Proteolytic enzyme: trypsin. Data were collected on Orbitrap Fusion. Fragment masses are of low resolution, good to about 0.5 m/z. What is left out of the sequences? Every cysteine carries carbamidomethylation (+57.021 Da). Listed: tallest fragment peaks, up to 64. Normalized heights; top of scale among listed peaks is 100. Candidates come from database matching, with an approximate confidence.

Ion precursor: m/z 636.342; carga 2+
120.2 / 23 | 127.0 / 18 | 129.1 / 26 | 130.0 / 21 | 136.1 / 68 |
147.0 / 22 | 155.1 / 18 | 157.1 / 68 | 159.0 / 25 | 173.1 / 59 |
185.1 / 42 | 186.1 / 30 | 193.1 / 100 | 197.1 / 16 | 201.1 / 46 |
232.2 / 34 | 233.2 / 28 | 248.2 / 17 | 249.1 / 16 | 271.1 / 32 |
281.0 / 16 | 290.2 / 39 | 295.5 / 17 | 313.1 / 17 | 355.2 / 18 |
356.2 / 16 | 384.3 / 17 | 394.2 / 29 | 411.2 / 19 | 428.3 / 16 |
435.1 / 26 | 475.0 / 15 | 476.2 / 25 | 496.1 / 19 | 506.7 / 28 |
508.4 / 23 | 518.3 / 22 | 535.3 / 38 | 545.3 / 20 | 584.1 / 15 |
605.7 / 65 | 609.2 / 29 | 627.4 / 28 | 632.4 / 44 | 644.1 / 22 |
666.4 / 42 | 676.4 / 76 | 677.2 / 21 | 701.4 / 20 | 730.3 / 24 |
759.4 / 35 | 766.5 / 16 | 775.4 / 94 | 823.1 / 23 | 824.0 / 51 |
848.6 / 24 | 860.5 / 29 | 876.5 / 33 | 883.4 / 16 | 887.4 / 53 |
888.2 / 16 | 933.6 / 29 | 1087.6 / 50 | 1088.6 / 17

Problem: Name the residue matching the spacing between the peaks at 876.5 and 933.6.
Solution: They sit 57.1 apart, and that matches glycine (G) (residue mass 57.0).

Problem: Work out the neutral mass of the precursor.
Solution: 1270.669 Da, from (m/z − 1.00728) × 2.

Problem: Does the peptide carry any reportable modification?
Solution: No modifications to list.

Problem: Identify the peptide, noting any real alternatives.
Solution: AIGPGTVAEIMGR
Conf.: 0.99
Also possible: none close

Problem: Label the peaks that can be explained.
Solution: 232.2 y2 | 476.2 y4 | 676.4 y6 | 775.4 y7 | 876.5 y8 | 933.6 y9 | 1087.6 y11 | 185.1 b2 | 157.1 a2 or y1-H2O | 627.4 prec-H2O++ | 677.2 y6 iso1 | 1088.6 y11 iso1

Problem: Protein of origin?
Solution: Probable nitronate monooxygenase (MSMEG_4971, A0R234), residues 325 to 337 (shared; other genes: 1).

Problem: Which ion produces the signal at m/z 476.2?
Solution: m/z 476.2 = y4; the last 4 residues (IMGR), charge 1+.

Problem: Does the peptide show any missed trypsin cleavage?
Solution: It has none.